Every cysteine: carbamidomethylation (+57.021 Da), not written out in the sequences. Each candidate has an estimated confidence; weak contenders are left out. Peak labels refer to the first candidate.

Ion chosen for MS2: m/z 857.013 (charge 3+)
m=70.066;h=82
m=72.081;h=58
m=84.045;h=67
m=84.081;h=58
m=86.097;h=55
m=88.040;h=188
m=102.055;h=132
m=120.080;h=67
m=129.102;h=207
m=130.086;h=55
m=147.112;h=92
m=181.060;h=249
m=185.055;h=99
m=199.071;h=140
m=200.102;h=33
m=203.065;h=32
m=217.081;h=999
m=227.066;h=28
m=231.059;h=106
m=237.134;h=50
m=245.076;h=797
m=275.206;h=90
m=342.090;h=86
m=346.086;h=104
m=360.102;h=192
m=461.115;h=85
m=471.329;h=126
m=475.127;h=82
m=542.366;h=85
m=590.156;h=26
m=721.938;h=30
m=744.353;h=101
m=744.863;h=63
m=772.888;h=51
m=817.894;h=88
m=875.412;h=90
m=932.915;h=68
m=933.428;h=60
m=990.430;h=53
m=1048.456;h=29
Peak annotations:
147.11,y_1 +K
275.21,y_2 +K
471.33,y_4 +PV
542.37,y_5 +A
744.35,y_13(2+)
817.89,y_14(2+) +F
875.41,y_15(2+) +D
932.92,y_16(2+) +D
990.43,y_17(2+) +D
245.08,b_2 +DE
360.10,b_3 +D
475.13,b_4 +D
590.16,b_5 +D
129.10,y_1-H2O
130.09,y_1-NH3
227.07,b_2-H2O
342.09,b_3-H2O
88.04,a_1
217.08,a_2
203.07,DD-CO internal
231.06,DD internal
346.09,DDD internal
461.12,DDDD internal
70.07,imm P
72.08,imm V
84.05,imm E-H2O
84.08,imm K-NH3
102.06,imm E
120.08,imm F
Best candidate: DEDDDDDDFDDEEAEEKAPVKK (prob. 99%)
Modified residues: none | Elemental formula: C104H153N25O51 | Explained intensity: 83% | Bond coverage: 12 of 21 | Protein: Nucleophosmin (NPM1, P06748) | Organism: Homo sapiens | Measured neutral mass: 2568.017 Da

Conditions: Species of origin: Homo sapiens. Experimental condition: strain: U2OS; material: cells; method: SILAC labelling, Q Exactive. Fragmentation type: HCD.